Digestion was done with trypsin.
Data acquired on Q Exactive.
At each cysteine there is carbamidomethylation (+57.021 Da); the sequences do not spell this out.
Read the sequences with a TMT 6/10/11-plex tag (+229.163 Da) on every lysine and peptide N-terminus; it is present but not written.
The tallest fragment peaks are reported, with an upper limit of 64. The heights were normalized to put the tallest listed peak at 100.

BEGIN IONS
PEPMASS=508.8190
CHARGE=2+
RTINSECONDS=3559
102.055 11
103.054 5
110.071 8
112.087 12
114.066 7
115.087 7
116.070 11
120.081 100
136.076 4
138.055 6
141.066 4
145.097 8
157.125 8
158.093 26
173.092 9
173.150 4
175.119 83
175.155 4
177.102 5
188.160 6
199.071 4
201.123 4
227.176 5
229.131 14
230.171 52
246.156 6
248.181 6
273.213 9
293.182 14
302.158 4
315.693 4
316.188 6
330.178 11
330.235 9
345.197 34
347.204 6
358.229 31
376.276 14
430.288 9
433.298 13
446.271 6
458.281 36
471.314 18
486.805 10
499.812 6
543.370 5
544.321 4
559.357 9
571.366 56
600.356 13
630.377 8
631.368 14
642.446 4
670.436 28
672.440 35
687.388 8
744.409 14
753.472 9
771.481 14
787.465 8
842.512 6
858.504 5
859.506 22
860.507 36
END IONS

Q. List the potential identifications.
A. DILVTAR
Conf.: firm

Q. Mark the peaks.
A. y(1) = 175.119; y(2) = 246.156; y(3) = 347.204; y(4) = 446.271; y(5) = 559.357; y(6) = 672.440; b(1) = 345.197; b(2) = 458.281; b(3) = 571.366; b(4) = 670.436; b(5) = 771.481; b(6) = 842.512; y(1)-17 = 158.093; y(2)-17 = 229.131; y(3)-17 = 330.178; b(5)-18 = 753.472; a(2) = 430.288; a(3) = 543.370; prec-18(2+) = 499.812; internal TA-28 = 145.097; internal TA = 173.092; internal VT = 201.123; internal IL = 227.176; immonium R-17 = 112.087; cleaved tag = 230.171